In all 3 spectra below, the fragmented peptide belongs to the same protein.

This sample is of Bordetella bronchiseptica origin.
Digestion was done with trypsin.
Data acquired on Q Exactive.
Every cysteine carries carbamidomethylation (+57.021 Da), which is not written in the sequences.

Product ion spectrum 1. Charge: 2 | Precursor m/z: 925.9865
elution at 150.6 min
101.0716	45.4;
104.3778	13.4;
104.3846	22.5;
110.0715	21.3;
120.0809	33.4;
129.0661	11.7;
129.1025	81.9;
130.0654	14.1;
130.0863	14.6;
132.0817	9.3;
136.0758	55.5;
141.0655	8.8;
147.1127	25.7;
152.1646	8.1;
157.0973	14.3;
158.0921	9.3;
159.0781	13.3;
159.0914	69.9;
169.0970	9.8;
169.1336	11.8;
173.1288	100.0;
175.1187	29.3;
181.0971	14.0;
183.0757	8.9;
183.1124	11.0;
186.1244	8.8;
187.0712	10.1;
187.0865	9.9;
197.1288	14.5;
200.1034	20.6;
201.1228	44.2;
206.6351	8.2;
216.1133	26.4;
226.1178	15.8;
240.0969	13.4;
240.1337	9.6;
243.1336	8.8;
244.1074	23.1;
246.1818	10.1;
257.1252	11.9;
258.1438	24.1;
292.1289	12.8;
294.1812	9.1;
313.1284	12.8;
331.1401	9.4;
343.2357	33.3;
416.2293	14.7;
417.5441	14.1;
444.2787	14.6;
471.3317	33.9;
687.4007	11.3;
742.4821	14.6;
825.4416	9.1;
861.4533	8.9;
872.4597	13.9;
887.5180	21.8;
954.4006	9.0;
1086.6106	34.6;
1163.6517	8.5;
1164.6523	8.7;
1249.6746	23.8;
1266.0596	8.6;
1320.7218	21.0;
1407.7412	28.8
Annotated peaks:
y1 +K: 147.1127
y2 +V: 246.1818
y3 +P: 343.2357
y4 +K: 471.3317
y6 +TD: 687.4007
y8 +SL: 887.5180
y10 +AQ: 1086.6106
y11 +Y: 1249.6746
y12 +A: 1320.7218
y13 +S: 1407.7412
b2 +TV: 201.1228
b3 +G: 258.1438
y1-H2O: 129.1025
y1-NH3: 130.0863
b2-H2O: 183.1124
b3-H2O: 240.1337
a2: 173.1288
int VG: 157.0973
int PV-CO: 169.1336
int PV: 197.1288
int AQ: 200.1034
int GW-CO: 216.1133
int GW: 244.1074
int GWS-H2O: 313.1284
int GWS: 331.1401
immonium Q: 101.0716
immonium Y: 136.0758
immonium W: 159.0914
Possible identities:
* TVGWSAYAQSLTDKPVK | 99%

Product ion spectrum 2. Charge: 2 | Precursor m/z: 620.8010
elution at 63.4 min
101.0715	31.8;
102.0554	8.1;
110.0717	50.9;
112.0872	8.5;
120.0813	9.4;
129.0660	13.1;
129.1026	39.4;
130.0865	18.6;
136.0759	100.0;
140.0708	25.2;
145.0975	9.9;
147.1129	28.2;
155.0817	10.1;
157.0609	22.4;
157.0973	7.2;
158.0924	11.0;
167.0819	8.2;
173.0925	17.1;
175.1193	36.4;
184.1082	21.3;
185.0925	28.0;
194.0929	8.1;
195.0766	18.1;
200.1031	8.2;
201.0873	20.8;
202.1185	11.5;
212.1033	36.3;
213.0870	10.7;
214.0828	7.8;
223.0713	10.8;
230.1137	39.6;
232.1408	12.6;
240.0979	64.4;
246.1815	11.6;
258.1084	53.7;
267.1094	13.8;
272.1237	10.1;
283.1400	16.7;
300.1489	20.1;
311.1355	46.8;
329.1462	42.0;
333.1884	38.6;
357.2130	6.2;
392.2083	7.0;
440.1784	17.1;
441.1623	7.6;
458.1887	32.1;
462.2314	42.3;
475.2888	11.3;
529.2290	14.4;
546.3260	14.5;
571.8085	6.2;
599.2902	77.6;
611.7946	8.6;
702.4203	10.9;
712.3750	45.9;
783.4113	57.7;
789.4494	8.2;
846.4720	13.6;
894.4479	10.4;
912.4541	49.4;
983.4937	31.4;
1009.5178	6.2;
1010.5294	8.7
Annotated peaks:
y1 +R: 175.1193
y2 +G: 232.1408
y3 +T: 333.1884
y4 +E: 462.2314
y5 +H: 599.2902
y5++: 300.1489
y6 +L: 712.3750
y7 +A: 783.4113
y7++: 392.2083
y8 +E: 912.4541
y9 +A: 983.4937
b1 +[+27.9949]-Q: 157.0609
b2 +T: 258.1084
b3 +A: 329.1462
b4 +E: 458.1887
b5 +A: 529.2290
y1-NH3: 158.0924
y8-H2O: 894.4479
b2-H2O: 240.0979
b3-H2O: 311.1355
b4-H2O: 440.1784
b4-NH3: 441.1623
a1: 129.0660
a2: 230.1137
parent-H2O++: 611.7946
int TA-CO: 145.0975
int TA-H2O: 155.0817
int TA: 173.0925
int AE: 201.0873
int HE: 267.1094
int AEA: 272.1237
immonium Q: 101.0715
immonium E: 102.0554
immonium H: 110.0717
immonium R-NH3: 112.0872
Possible identities:
* [+27.9949]-QTAEALHETGR | 90%

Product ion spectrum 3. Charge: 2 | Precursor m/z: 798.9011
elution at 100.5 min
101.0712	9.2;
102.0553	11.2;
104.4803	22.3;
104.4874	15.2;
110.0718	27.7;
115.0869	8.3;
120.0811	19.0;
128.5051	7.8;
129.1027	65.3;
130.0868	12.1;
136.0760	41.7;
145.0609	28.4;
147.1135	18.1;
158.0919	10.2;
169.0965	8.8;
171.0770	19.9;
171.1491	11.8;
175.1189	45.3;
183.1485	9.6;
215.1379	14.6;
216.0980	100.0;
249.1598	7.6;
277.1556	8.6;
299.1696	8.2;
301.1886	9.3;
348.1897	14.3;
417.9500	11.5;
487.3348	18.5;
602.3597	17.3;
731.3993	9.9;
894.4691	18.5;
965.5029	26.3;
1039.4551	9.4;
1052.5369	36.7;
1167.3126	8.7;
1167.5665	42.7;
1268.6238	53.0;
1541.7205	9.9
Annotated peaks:
y1 +K: 147.1135
y4 +AIR: 487.3348
y5 +N[+0.9840]: 602.3597
y6 +E: 731.3993
y7 +Y: 894.4691
y8 +A: 965.5029
y9 +S: 1052.5369
y10 +D: 1167.5665
y11 +T: 1268.6238
b2 +SG: 145.0609
b3 +A: 216.0980
y1-H2O: 129.1027
y1-NH3: 130.0868
int LT: 215.1379
immonium E: 102.0553
immonium Y: 136.0760
Possible identities:
* SGALTDSAYEN[+0.9840]AIRK | 99%

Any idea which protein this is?
5-methyltetrahydropteroyltriglutamate--homocysteine methyltransferase (metE, Q7WKM7).

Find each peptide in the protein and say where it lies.
QTAEALHETGR (30-40), SGALTDSAYENAIRK (460-474), TVGWSAYAQSLTDKPVK (544-560).

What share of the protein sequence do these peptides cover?
They cover 6% of the protein, 43 of its 764 residues.